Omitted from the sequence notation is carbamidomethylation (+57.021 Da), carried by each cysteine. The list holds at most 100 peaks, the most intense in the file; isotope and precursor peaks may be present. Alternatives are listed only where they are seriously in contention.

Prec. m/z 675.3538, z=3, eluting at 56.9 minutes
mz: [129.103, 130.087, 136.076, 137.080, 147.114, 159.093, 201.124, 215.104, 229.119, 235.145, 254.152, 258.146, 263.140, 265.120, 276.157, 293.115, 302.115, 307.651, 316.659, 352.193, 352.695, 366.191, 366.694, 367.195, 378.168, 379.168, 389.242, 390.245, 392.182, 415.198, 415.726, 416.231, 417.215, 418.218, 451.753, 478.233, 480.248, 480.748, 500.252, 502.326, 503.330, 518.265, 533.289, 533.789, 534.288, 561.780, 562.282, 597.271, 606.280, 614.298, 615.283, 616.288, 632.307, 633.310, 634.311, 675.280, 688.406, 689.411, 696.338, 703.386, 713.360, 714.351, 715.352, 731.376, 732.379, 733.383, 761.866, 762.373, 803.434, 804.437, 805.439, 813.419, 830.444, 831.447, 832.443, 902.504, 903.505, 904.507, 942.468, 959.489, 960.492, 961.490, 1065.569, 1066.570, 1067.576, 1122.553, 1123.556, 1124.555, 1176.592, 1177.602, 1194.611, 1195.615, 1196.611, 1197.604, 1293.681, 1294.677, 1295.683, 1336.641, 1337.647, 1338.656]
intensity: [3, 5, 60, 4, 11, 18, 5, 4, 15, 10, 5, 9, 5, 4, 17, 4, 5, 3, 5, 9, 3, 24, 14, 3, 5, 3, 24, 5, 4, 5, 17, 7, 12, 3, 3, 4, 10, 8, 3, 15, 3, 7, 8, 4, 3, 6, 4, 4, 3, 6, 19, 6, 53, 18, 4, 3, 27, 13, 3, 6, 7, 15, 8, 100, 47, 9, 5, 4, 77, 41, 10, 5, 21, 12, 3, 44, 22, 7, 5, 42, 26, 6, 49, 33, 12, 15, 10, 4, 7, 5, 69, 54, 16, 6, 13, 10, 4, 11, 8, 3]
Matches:
  PGVYTNVVEYVDWILEK: confident, 99%
Elemental formula: C96H142N20O28; Mass error: +4.6 ppm; Bonds covered: 14 of 16; Source protein: Coagulation factor XI (F11, P03951)
Fragment ions: y1 = 147.11 | y2 = 276.16 | y3 = 389.24 | y4 = 502.33 | y5 = 688.41 | y6 = 803.43 | y7 = 902.50 | y7^2 = 451.75 | y8 = 1065.57 | y8^2 = 533.29 | y9 = 1194.61 | y10 = 1293.68 | b3 = 254.15 | b4 = 417.22 | b5 = 518.27 | b6 = 632.31 | b7 = 731.38 | b8 = 830.44 | b9 = 959.49 | b10 = 1122.55 | b12 = 1336.64 | y1-H2O = 129.10 | y1-NH3 = 130.09 | y2-H2O = 258.15 | y9-H2O = 1176.59 | b5-H2O = 500.25 | b6-H2O = 614.30 | b6-NH3 = 615.28 | b7-H2O = 713.36 | b7-NH3 = 714.35 | b8-NH3 = 813.42 | b9-NH3 = 942.47 | a7 = 703.39 | internal VE-CO = 201.12 | internal VD = 215.10 | internal VE = 229.12 | internal VY-CO = 235.15 | internal VY = 263.14 | internal YT = 265.12 | internal EY = 293.12 | internal DW = 302.12 | internal YVD = 378.17 | internal VEY = 392.18 | internal DWI = 415.20 | internal VYTN = 478.23 | imm Y = 136.08 | imm W = 159.09 | imm Y 13C = 137.08 | y3 13C = 390.25 | b4 13C = 418.22 | y4 13C = 503.33 | y8^2 13C = 533.79 | y8^2 13C2 = 534.29 | b6-NH3 13C = 616.29 | b6 13C = 633.31 | b6 13C2 = 634.31 | y5 13C = 689.41 | b7-NH3 13C = 715.35 | b7 13C = 732.38 | b7 13C2 = 733.38 | y6 13C = 804.44 | y6 13C2 = 805.44 | b8 13C = 831.45 | b8 13C2 = 832.44 | y7 13C = 903.51 | y7 13C2 = 904.51 | b9 13C = 960.49 | b9 13C2 = 961.49 | y8 13C = 1066.57 | y8 13C2 = 1067.58 | b10 13C = 1123.56 | b10 13C2 = 1124.56 | y9-H2O 13C = 1177.60 | y9 13C = 1195.62 | y9 13C2 = 1196.61 | y9 13C3 = 1197.60 | y10 13C = 1294.68 | y10 13C2 = 1295.68 | b12 13C = 1337.65 | b12 13C2 = 1338.66

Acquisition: The sample analysed here came from Homo sapiens. Digest: trypsin. Fragmentation mode: HCD.